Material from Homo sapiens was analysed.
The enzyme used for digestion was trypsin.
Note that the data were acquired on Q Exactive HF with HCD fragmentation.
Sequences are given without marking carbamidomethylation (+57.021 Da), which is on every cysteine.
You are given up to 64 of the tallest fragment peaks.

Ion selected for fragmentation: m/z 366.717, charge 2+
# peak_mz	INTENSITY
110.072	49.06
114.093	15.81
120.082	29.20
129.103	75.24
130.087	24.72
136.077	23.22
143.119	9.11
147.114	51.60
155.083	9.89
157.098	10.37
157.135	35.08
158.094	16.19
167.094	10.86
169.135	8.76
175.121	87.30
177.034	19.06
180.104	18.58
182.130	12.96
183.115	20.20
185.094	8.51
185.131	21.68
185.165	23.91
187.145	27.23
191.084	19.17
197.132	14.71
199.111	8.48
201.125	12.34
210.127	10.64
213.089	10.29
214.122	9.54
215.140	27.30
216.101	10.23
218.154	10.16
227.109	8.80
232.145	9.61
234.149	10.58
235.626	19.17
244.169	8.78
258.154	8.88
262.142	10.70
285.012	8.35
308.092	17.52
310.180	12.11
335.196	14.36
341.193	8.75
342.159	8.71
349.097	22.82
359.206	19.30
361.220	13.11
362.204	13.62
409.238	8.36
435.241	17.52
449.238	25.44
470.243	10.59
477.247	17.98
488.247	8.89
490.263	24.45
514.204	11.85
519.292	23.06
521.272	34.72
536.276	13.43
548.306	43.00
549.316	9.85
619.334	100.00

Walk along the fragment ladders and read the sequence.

The 2+ precursor ion, m/z 366.717, has neutral mass 731.419 Da.

y ladder as read from the C-terminus, with water plus a proton (19.018) as the base:
y1 147.114: +128.096 = K
y2 234.149: +87.035 = S
y3 335.196: +101.047 = T
y4 449.238: +114.042 = N
y5 548.306: +99.068 = V
y6 619.334: +71.028 = A
Taking the last y ion from MH+ leaves 113.09 = L/I

Peptide matched to the spectrum: IAVNTSK, computed mass 731.418 Da. Note that the steps do not separate L from I.

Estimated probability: 98%
Peak identities: y1 147.11; y2 234.15; y3 335.20; y4 449.24; y5 548.31; y6 619.33; y6^2 310.18; b2 185.13; y1-18 129.10; y1-17 130.09; a2 157.14